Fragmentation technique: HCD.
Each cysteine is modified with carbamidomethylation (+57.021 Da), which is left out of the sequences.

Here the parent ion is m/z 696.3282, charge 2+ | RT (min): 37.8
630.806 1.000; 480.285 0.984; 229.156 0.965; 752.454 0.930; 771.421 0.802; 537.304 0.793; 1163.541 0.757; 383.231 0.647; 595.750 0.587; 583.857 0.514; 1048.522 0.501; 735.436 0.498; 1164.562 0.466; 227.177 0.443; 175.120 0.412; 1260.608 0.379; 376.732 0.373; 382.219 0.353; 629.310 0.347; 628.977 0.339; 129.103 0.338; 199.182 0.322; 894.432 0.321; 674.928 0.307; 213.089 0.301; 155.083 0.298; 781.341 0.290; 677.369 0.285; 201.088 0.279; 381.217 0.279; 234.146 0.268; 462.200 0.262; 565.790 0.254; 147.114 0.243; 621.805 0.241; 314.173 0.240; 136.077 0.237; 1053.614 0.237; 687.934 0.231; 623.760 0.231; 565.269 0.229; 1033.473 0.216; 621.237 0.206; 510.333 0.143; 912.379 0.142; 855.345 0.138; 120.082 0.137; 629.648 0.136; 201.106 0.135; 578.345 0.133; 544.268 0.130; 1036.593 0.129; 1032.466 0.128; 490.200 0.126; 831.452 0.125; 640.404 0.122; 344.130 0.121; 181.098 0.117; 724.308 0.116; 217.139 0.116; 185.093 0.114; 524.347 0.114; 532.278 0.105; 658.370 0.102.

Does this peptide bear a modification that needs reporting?
No modification to report.

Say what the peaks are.
630.806,y13 2+
480.285,y5
229.156,y2
771.421,y8
537.304,y6
1163.541,y12
383.231,y4
1048.522,y11
1260.608,y13
621.805,y13-H2O 2+
136.077,imm. Y
621.237,b6
912.379,b9
855.345,b8
201.106,a2
344.130,b3

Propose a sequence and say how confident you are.
MPDGGYPHGPPGPL (confident, 99%)

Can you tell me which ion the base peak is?
m/z: 630.806 | Ion: y13 2+ | Description: the last 13 residues (PDGGYPHGPPGPL), charge 2+

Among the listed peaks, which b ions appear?
b3, b6, b8 and b9.